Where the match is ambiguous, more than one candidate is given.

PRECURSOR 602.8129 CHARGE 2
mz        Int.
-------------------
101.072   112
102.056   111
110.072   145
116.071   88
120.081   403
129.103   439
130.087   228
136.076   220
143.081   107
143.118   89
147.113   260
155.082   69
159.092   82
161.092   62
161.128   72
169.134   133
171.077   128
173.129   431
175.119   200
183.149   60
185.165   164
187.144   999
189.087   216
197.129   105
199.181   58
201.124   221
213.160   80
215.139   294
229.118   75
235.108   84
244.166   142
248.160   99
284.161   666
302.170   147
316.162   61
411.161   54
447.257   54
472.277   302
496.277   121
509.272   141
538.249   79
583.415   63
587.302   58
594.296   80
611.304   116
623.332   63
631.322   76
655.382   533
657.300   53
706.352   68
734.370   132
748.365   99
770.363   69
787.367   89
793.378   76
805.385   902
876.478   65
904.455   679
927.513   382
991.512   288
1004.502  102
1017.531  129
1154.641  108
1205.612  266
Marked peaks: 147.113: y_1 +K; 472.277: y_4 +PVE; 587.302: y_5 +D; 734.370: y_6 +F; 1004.502: y_9 +GNV; 201.124: b_2 +SL; 129.103: y_1-H2O; 130.087: y_1-NH3; 173.129: a_2; 594.296: p-NH3²⁺; 102.056: imm E; 120.081: imm F
Peptide candidates: {"SLGNVFDPVEK": "firm, 99%"}
Modifications: none | Chemical formula: C54H85N13O18 | Calculated monoisotopic mass: 1203.6136 Da | Precursor error: -1.9 ppm | Share of listed intensity explained: 23% | Backbone bonds with an ion: 5 of 10 | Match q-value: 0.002 | Source protein: methionine--tRNA ligase (Tb10.70.6470, Q38C91)

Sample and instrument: The sample material stems from Trypanosoma brucei. For digestion, trypsin was used. Instrument for these spectra: Q Exactive. Multiply charged fragments may be listed at their singly charged m/z, since the data were charge-deconvoluted.